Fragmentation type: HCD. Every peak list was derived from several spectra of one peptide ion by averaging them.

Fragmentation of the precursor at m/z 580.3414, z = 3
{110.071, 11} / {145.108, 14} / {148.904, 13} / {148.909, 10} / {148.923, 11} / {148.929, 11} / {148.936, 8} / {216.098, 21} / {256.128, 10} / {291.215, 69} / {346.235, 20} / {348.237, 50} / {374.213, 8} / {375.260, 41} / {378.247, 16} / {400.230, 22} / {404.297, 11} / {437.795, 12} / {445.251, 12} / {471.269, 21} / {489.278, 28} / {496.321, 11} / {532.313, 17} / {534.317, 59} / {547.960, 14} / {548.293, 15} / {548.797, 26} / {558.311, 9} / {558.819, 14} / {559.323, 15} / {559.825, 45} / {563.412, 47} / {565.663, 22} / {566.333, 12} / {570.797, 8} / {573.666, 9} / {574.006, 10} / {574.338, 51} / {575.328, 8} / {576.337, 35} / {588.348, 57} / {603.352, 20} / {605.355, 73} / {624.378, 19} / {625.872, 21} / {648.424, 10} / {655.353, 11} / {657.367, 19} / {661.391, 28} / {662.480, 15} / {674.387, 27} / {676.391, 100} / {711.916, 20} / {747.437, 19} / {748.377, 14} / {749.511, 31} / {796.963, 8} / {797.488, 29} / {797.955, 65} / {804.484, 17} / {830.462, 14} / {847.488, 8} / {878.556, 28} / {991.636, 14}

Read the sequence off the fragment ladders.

Precursor record: m/z 580.3414 | charge 3+ | neutral mass 1738.002 Da.

Starting from water plus a proton (19.018), the y series reads from the C-terminus:
y1 291.215: +272.197 = K(+144.10)
y2 563.412: +272.197 = K(+144.10)
y3 662.480: +99.068 = V
y4 749.511: +87.031 = S
y5 878.556: +129.045 = E
y6 991.636: +113.080 = L/I
Subtract the last y ion from the whole peptide (MH+): 747.37 = a gap of unknown composition

b series | from N-terminus | start H+ (1.007):
b ion 489.278: +488.271 = a gap of unknown composition
b ion 588.348: +99.070 = V
b ion 748.377: +160.029 = maybe C + G; order not shown

Sequence with mass gaps: <gap 488.271>V<gap 160.029>LESVK[iTRAQ4plex]K[iTRAQ4plex]. Read L as L or I.

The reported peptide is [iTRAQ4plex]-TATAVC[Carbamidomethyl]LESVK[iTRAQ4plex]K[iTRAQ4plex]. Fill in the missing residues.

[iTRAQ4plex]-TATA accounts for the 488.271 gap (calc. 488.272).
C[Carbamidomethyl] accounts for the 160.029 gap (calc. 160.031).
Total: 1738.002 Da calculated, 1738.002 Da from the precursor.

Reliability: 99%
Fragment ions: 145.108 (tag ion), 291.215 (y1), 375.260 (y4++), 400.230 (b3-H2O), 471.269 (b4-H2O), 489.278 (b4), 496.321 (y6++), 563.412 (y2), 574.338 (prec-H2O+++), 576.337 (y7++), 588.348 (b5), 625.872 (y8++), 661.391 (y9++), 662.480 (y3), 711.916 (y10++), 747.437 (y11++), 748.377 (b6), 749.511 (y4), 878.556 (y5), 991.636 (y6)